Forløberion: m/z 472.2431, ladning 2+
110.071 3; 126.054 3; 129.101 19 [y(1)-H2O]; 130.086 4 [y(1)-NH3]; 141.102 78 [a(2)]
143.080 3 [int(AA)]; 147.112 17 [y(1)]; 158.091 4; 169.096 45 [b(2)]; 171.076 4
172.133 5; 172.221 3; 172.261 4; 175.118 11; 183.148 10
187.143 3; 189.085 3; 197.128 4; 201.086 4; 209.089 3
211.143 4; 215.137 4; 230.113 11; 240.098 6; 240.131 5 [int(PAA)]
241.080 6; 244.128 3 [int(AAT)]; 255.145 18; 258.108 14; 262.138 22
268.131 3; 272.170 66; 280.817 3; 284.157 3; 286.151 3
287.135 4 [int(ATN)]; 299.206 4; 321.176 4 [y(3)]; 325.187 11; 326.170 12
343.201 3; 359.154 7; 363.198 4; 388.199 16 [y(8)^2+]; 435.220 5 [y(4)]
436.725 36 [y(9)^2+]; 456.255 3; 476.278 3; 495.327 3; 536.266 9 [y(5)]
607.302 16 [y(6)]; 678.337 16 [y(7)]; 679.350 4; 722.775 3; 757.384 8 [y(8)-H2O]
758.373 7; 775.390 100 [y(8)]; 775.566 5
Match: APPAATNSSK
Confidence: 0.99
Alternatives: none in contention
Mods: none
Calculated mass: 942.4771 Da
Error: -5.7 ppm
Matched intensity: 57%
From protein: Nucleolar transcription factor 1 (UBTF, P17480)
Position in protein: 550-559

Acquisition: In terms of species, the sample is from Homo sapiens. The study looks for interaction partners that may mediate oncogenesis driven by the FGFR3-TACC3 fusion in lung cancer. FLAG immunoprecipitates from A549 cells expressing FGFR3 or one of two FGFR3-TACC3 fusion variants (FTS, FTL) were analysed by label-free quantitative proteomics. Recorded for this sample: strain: A549; material: cell lysate immunoprecipitate; extract: anti-FLAG immunoprecipitation. The sample was digested using trypsin. How were the spectra acquired? On Orbitrap Exploris 480, using HCD.